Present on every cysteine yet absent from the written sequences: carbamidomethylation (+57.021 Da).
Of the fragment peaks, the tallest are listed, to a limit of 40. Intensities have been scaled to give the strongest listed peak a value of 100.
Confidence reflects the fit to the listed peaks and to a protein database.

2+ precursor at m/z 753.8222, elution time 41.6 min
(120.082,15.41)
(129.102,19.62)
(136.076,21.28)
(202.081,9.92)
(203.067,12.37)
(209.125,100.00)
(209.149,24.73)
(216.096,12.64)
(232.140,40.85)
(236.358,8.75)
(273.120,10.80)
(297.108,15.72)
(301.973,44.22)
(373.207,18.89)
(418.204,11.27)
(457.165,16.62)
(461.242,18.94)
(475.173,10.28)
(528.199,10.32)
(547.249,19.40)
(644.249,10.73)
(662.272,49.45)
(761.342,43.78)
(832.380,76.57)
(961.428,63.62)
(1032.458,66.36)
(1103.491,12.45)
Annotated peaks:
- int(SGG), 202.081
- b2, 203.067
- y2, 232.140
- int(SGGA), 273.120
- y4, 418.204
- b6-H2O, 457.165
- b6, 475.173
- b7-H2O, 528.199
- y5, 547.249
- y6, 662.272
- y7, 761.342
- y8, 832.380
- y9, 961.428
- y10, 1032.458
- y11, 1103.491
Peptide call: SDSGGAAEAVDEAN[+0.9840]GR
Conf.: 99%
Formula: C57H91N19O29 | Matched intensity: 59% | Bond coverage: 10 of 15 | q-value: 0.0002 | Precursor neutral mass: 1505.630 Da | Order taken from the database: S1-D2, S3-G5, A13-N14, G15-R16

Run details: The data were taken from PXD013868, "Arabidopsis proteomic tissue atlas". The sample was sourced from Arabidopsis thaliana. The sample: strain: Columbia-0; genotype: wild type. The protein sample was treated with trypsin for digestion. Fragmentation by HCD; spectra measured on Q Exactive HF.